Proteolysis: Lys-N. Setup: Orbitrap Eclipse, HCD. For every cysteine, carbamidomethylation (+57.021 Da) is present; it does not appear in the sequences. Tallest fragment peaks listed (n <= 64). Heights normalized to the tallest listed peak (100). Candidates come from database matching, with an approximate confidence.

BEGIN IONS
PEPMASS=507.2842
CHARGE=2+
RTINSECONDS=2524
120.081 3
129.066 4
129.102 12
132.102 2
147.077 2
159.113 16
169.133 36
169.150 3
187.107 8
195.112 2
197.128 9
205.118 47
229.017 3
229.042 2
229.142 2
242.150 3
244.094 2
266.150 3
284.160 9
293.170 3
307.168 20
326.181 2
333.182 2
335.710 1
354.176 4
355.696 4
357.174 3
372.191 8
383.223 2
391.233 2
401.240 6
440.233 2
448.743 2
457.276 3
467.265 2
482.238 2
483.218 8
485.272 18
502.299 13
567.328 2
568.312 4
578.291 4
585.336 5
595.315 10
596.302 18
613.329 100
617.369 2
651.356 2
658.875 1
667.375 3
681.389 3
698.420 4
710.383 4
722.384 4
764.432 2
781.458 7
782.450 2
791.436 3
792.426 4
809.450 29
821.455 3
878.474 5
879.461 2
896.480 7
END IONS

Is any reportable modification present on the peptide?
No modification to report.

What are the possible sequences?
KGGEIQPVSV (prob. 0.99)

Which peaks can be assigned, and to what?
internal-PV-CO 169.133, y2-H2O 187.107, internal-PV 197.128, y2 205.118, internal-IQ 242.150, internal-GGE 244.094, internal-PVS-H2O 266.150, internal-PVS 284.160, b6^2+ 307.168, b4-H2O 354.176, b7^2+ 355.696, internal-GGEI 357.174, b4 372.191, y4-H2O 383.223, y4 401.240, b9-NH3^2+ 440.233, b9^2+ 448.743, a5 457.276, b5-H2O 467.265, b5 485.272, a6 585.336, b6-H2O 595.315, b6-NH3 596.302, b6 613.329, b7 710.383, a8 781.458, b8-H2O 791.436, b8-NH3 792.426, b8 809.450, b9-H2O 878.474, b9-NH3 879.461, b9 896.480

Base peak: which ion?
mz=613.329; ion=b6; description=the first 6 residues (KGGEIQ), charge 1+